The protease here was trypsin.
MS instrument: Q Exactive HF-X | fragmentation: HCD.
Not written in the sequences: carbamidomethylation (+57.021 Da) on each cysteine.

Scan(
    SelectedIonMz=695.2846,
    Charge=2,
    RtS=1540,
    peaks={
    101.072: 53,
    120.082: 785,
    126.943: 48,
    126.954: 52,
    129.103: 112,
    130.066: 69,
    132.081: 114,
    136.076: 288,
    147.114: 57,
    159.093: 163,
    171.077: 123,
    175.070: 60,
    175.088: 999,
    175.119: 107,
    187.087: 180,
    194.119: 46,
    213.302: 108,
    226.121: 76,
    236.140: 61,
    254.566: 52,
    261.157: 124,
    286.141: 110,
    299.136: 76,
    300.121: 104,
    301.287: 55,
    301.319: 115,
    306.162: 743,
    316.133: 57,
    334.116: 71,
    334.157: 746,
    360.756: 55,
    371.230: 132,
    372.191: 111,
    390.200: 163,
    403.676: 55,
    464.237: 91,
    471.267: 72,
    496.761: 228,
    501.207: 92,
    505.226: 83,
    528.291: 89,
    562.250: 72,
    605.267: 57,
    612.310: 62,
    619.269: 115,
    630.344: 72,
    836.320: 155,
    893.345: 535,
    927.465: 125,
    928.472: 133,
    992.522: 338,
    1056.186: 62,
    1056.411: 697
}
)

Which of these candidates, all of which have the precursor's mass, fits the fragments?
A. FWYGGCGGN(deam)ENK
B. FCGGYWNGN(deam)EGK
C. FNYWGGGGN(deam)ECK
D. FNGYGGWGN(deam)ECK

A - FWYGGCGGN(deam)ENK.

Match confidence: 0.99
Annotated peaks: 120.08 imm(F) | 334.16 b2+ | 306.16 a2+ | 1056.41 y10+ | 893.35 y9+ | 136.08 imm(Y) | 390.20 y3+ | 159.09 imm(W) | 836.32 y8+ | 261.16 y2+ | 619.27 y6+ | 129.10 y1-H2O+ | 372.19 y3-H2O+ | 505.23 y4+ | 562.25 y5+ | 147.11 y1+